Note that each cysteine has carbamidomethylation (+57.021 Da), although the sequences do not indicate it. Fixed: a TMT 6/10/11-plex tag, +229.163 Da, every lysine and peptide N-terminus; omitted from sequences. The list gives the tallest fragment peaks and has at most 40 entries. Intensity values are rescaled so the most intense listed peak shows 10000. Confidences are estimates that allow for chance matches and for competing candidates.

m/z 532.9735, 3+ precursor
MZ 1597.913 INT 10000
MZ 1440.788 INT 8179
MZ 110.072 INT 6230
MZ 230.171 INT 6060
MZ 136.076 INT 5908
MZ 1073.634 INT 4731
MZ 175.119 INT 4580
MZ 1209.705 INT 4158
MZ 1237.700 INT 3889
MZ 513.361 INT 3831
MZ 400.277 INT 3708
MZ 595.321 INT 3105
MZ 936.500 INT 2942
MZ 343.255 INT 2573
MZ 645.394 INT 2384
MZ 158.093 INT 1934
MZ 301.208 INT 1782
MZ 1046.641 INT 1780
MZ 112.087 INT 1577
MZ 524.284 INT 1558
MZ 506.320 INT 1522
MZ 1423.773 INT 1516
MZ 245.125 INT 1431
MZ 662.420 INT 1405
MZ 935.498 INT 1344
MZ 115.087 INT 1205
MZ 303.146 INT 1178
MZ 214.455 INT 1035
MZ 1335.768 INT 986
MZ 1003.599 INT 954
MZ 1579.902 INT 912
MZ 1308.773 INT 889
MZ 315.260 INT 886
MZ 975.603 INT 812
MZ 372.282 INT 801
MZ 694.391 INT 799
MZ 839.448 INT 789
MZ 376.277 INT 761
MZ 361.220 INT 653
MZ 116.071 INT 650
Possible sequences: {"LYRPGSVAYVSR": "99%"}
Modified residues: only the fixed ones | Elemental formula: C70[13C]4H118N19[15N]O19 | Monoisotopic mass: 1595.8987 Da | Precursor mass error: +0.0 ppm | Bond coverage: 9 of 11 | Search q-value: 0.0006 | Protein: ATP-citrate synthase (ACLY, P53396) | Taxon: Homo sapiens | Precursor neutral mass: 1595.899 Da | Residues the ladder does not order: P4-S6
Interpreted peaks:
112.087	imm(R-NH3)
136.076	imm(Y)
158.093	y1-NH3
175.119	y1
230.171	cleaved tag
245.125	y2-NH3
315.260	a1
343.255	b1
361.220	y3
506.320	b2
524.284	y4
595.321	y5
645.394	b3-NH3
662.420	b3
694.391	y6
935.498	y9
1073.634	b8
1335.768	b10

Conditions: The biological source of the sample is Homo sapiens. Recorded for this sample: strain: iPSC line with NKX2-1 GFP and SFTPC tdTomato reporters; material: iPSC-derived alveolar epithelial type 2 cells; genotype: doxycycline-inducible KRAS G12D in AAVS1; extract: whole proteome; tmt mix: doxycycline vs vehicle. The peptides result from digestion with trypsin. The peptides were measured on Q Exactive HF-X. Where isotope peaks gave a fragment's charge, it was converted to its singly charged m/z.